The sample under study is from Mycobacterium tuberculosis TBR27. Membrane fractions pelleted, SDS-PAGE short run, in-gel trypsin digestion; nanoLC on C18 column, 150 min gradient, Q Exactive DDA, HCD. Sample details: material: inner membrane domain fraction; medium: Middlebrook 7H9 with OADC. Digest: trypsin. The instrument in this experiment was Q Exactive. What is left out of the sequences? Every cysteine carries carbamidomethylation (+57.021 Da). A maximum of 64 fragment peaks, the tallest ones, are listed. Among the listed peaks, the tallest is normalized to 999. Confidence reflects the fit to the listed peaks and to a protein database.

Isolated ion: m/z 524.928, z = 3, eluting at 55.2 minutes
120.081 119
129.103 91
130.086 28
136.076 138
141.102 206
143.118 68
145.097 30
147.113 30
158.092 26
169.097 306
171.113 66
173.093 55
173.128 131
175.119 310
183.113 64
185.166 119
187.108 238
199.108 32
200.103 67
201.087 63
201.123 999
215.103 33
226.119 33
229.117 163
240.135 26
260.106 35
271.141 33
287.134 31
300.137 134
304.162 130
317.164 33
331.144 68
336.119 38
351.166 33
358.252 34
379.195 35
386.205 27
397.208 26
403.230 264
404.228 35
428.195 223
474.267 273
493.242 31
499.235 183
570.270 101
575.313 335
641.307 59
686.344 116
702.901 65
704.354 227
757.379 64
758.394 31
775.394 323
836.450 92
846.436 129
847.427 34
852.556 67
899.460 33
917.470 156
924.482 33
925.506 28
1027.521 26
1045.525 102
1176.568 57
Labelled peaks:
  175.119 y1
  304.162 y2
  403.230 y3
  474.267 y4
  575.313 y5
  704.354 y6
  775.394 y7
  846.436 y8
  917.470 y9
  1045.525 y10
  1176.568 y11
  229.117 b2
  397.208 b4
  158.092 y1-NH3
  287.134 y2-NH3
  386.205 y3-NH3
  686.344 y6-H2O
  757.379 y7-H2O
  899.460 y9-H2O
  1027.521 y10-H2O
  379.195 b4-H2O
  201.123 a2
  141.102 int(PA-CO)
  143.118 int(AV-CO)
  145.097 int(TA-CO)
  169.097 int(PA)
  171.113 int(AV)
  173.093 int(TA)
  200.103 int(QA)
  201.087 int(AE)
  260.106 int(MQ)
  271.141 int(QAA)
  300.137 int(PAM)
  331.144 int(AMQ)
  428.195 int(PAMQ)
  499.235 int(PAMQA)
  570.270 int(PAMQAA)
  404.228 y3 isotope
  758.394 y7-H2O isotope
  847.427 y8 isotope
Plausible peptides:
1) DLPAMQAAAETAVER | 0.99
Elemental formula: C65H109N19O24S; Monoisotopic mass: 1571.7614 Da; Intensity explained: 78%; Cleavages seen: 12 of 14; Measured neutral mass: 1571.762 Da; Order taken from the database: D1-L2, P3-A4